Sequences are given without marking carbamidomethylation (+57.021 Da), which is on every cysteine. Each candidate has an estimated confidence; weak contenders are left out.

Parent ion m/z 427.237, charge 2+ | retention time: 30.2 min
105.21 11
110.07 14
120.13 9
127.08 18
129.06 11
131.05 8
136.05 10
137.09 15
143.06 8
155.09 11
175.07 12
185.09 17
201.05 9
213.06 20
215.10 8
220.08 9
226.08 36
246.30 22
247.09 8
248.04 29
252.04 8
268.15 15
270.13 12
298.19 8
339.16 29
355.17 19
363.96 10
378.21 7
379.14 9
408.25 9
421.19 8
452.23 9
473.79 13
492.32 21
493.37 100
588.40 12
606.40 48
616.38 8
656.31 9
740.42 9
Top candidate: SCLPQIK(+8.01)
Assignment confidence: almost certain
Mods: a heavy SILAC label on K7
Molecular formula: C30[13C]6H64N8[15N]2O11S
Monoisotopic mass: 852.4619 Da
Cleavages seen: 4 of 6
From protein: Copine-3 (CPNE3, O75131)
Residues: 384-390
Organism: Homo sapiens
Observed mass: 852.459 Da
Stretches of unproven order: S1-C2, P4-Q5
Identified fragments: 137.09 is y1-H2O; 155.09 is y1; 220.08 is a2; 248.04 is b2; 268.15 is y2; 378.21 is y3-H2O; 493.37 is y4; 606.40 is y5

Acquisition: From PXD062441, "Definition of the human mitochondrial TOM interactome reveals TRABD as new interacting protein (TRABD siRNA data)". Species of origin: Homo sapiens. SILAC-labelled HEK293 Flp-In T-REx cells, siRNA knockdown for 72 h, equal lysate amounts mixed, urea lysis, reduction/alkylation, tryptic in-solution digestion; Vanquish Neo UHPLC coupled to Orbitrap Ascend Tribrid. Sample details: strain: HEK293 Flp-In T-REx; material: whole cell lysate; medium: SILAC DMEM high glucose with 10% dialyzed FBS; time: 72 h after siRNA transfection; silac mix: TRABD siRNA versus non-targeting siRNA. Cleaved with trypsin. The instrument in this experiment was Orbitrap Ascend; ions were fragmented by HCD. Fragment tolerance: 0.5 m/z.